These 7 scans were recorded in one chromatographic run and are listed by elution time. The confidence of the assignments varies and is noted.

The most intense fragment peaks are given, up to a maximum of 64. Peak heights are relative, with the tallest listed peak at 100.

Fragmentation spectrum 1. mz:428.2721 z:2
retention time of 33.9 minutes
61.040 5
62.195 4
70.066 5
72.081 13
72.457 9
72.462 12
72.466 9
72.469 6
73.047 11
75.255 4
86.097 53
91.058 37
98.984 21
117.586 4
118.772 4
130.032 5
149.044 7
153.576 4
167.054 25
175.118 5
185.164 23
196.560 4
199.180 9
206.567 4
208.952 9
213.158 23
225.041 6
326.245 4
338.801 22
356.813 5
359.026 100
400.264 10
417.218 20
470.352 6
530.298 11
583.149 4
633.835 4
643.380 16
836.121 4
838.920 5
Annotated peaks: y1 (175.118); y5 (417.218); y6 (530.298); y7 (643.380); b2 (213.158); b3 (326.245); a2 (185.164); V immonium (72.081); L/I immonium (86.097)
Putative peptide: IVLIGGGAR - 99%
Share of listed intensity explained: 32%
Protein's organism: Nitrospira moscoviensis

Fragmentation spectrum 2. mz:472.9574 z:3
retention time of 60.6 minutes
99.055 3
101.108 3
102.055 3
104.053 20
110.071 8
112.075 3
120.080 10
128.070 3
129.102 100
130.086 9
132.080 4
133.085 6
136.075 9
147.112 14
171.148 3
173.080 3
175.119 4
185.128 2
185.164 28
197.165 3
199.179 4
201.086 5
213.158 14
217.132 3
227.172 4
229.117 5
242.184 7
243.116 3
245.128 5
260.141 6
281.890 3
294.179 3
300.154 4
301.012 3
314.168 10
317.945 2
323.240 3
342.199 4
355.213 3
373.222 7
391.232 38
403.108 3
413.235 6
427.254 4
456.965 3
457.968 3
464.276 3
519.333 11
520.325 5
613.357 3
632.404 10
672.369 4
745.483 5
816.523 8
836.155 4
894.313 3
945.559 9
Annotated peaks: y1 (147.112); y2 (294.179); y3 (391.232); y4 (519.333); y5 (632.404); y6 (745.483); y7 (816.523); y8 (945.559); b2 (260.141); b3 (373.222); b6 (672.369); y1-H2O (129.102); y1-NH3 (130.086); y8-H2O^2 (464.276); b2-NH3 (243.116); b3-H2O (355.213); internal VEA (300.154); internal EAI (314.168); internal LVE (342.199); internal LVEA (413.235); internal EAII (427.254); K immonium (101.108); E immonium (102.055); M immonium (104.053); F immonium (120.080)
Putative peptide: MKLVEAIIKPFK - 99%
Share of listed intensity explained: 64%
Protein's organism: Nitrospira moscoviensis

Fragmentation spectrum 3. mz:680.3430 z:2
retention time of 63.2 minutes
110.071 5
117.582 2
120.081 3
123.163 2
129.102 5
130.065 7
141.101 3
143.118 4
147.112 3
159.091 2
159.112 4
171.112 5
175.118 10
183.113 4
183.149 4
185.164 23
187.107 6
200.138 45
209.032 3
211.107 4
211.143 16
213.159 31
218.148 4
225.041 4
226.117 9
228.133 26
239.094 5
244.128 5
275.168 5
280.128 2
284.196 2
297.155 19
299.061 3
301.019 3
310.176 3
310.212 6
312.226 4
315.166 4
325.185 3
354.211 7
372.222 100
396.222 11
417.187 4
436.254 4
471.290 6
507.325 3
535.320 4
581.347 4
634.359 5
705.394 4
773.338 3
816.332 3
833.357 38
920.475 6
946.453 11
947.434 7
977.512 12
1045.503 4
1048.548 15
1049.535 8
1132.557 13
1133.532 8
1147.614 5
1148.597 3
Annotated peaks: y1 (175.118); y7 (833.357); y7^2 (417.187); y8 (946.453); y10 (1132.557); b2 (228.133); b3 (315.166); y7-NH3 (816.332); b2-NH3 (211.107); b3-H2O (297.155); b4-H2O (396.222); a2 (200.138); internal PAG (226.117); internal VLP (310.212); W immonium (159.091)
Putative peptide: NISVLPAGSWC[Carbamidomethyl]R - 90%
Share of listed intensity explained: 35%
Protein's organism: Nitrospira moscoviensis
Further peaks fit a co-eluting peptide: VLVAGSGAAAFLQR [z=2] - b2 (213.159); b3 (312.226); y5 (634.359); y10 (977.512); y11 (1048.548); y12 (1147.614)

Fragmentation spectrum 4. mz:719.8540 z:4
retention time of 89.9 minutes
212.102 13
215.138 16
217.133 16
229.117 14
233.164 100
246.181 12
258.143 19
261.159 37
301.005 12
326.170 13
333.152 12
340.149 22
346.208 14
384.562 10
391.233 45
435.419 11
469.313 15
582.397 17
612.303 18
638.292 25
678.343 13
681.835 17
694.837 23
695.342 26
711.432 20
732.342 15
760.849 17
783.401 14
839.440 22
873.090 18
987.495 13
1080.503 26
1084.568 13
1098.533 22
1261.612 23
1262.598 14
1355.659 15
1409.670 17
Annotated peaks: y3 (346.208); y10 (1080.503); y12 (1355.659); y12^2 (678.343); b2 (261.159); y2-NH3 (258.143); a2 (233.164)
Putative peptide: IFATARPDQVMQYFKDDATAFNAQK - 60%

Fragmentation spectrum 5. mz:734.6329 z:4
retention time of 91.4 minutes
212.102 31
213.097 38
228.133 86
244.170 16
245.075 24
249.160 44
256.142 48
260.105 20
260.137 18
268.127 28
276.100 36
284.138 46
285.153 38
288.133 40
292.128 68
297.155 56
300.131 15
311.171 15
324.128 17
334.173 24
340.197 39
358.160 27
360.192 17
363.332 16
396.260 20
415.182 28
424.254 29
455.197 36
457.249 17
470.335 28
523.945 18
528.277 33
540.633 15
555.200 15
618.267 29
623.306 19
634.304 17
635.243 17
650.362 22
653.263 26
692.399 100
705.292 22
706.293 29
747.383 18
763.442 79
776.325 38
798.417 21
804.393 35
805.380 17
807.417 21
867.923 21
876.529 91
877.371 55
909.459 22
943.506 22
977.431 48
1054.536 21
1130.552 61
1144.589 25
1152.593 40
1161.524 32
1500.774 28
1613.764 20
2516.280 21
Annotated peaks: y6 (692.399); y8 (943.506); y13 (1500.774); y20^2 (1152.593); b2 (228.133); b3 (285.153); y14-H2O^2 (798.417); b3-NH3 (268.127)
Putative peptide: NLGAYLGLDELYIKNDTVNHPTLSFK - 60%
Further peaks fit a co-eluting peptide: M[Oxidation]QYDVMIPGGKPVGGLIPWTASYNQGH [z=4] - y2 (213.097); b2 (276.100); y4 (455.197); y6 (705.292); y7 (776.325); y8 (877.371)

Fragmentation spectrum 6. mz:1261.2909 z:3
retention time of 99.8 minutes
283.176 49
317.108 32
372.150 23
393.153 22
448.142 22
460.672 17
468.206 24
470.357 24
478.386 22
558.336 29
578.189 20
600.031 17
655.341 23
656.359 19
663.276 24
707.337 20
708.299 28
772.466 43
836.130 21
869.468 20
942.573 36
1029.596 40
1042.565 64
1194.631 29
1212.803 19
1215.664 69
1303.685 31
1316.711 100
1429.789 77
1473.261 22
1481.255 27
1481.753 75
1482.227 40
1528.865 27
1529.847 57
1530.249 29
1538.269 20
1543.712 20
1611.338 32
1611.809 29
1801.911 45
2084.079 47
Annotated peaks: y5 (558.336); y7 (772.466); y9 (942.573); y10 (1029.596); y12 (1215.664); y13 (1316.711); y14 (1429.789); y15 (1528.865); y21^2 (1042.565); y30^2 (1481.255); y32^2 (1611.338); b6 (708.299); internal PGK (283.176); internal SDN (317.108); y30^2+i (1481.753)
Putative peptide: ISDNMFLGANNAFSSEPGKGTDVLTGESGLTIAQIAR - 90%
Share of listed intensity explained: 51%
Protein's organism: Nitrospira moscoviensis

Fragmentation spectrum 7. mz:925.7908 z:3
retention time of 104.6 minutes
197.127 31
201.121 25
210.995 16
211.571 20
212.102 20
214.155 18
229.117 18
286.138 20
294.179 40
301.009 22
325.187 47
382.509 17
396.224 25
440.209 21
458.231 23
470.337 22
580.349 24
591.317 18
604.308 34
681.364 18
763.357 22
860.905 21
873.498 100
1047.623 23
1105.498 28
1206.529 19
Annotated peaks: y2 (294.179); y4 (604.308); y8 (1105.498); y9 (1206.529); b5 (458.231); b8 (763.357); b3-H2O (212.102); b5-H2O (440.209); internal GEV (286.138); internal PVQ (325.187); internal PVQA (396.224)
Putative peptide: TAGEVYAALPVQAAINTWGEEFYFK - 90%
Share of listed intensity explained: 43%
Protein's organism: Nitrospira moscoviensis

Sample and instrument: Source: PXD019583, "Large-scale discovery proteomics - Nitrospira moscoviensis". The sample analysed here came from Nitrospira moscoviensis. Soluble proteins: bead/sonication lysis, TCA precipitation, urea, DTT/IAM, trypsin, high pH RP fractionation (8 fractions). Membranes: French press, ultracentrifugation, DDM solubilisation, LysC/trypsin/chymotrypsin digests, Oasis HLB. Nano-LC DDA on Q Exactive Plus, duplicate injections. The sample: run type: fraction series; strain: M-1; genome: NZ_CP011801.1; material: cells; medium: NOB mineral salts medium with nitrite; setting: membrane bioreactor, steady state; extract: soluble protein fraction, high pH reversed-phase fractionated; fraction: high pH fraction 7. Protease: trypsin.